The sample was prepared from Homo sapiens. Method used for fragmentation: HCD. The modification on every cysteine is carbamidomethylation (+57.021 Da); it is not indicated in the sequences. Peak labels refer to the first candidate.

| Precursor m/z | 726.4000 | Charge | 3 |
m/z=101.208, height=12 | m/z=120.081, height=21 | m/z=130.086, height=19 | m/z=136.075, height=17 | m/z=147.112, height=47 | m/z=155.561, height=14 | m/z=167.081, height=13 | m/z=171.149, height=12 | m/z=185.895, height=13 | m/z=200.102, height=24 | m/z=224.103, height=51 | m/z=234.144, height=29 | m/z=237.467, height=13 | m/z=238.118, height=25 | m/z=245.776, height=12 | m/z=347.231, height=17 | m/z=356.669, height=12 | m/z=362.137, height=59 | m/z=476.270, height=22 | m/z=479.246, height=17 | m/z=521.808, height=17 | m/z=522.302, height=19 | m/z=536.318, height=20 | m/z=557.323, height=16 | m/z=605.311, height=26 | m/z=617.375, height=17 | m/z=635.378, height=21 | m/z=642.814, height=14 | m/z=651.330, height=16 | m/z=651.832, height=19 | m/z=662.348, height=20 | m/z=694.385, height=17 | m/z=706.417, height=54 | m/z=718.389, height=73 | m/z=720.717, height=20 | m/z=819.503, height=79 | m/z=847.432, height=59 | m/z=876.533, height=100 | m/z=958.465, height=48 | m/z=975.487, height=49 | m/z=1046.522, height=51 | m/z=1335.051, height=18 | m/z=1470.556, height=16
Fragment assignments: y1+ +K at 147.112 | y2+ +S at 234.144 | y3+ +L at 347.231 | y4+ +E at 476.270 | y5+ +E at 605.311 | y6+ +L at 718.389 | y7+ +E at 847.432 | y8+ +Q at 975.487 | y9+ +A at 1046.522 | y12++ +PSA at 651.330 | b5+ at 536.318 | b6+ +V at 635.378 | b7+ +A at 706.417 | b8+ +L at 819.503 | b9+ +G at 876.533 | y1-NH3+ at 130.086 | y8-NH3+ at 958.465 | y8-H2O++ at 479.246 | y12-NH3++ at 642.814 | b6-H2O+ at 617.375 | b11-H2O++ at 521.808 | b12-H2O++ at 557.323 | p-NH3+++ at 720.717 | internal-AQ at 200.102 | y12++ isotope at 651.832
Peptide call: AIIHTVALGPSAAQELEELSK, 0.99
Chemical formula: C96H161N25O32; Theoretical neutral mass: 2176.1739 Da; Precursor mass error: +1.9 ppm; Matched intensity: 71%; Backbone bonds with an ion: 14 of 20; Precursor neutral mass: 2176.178 Da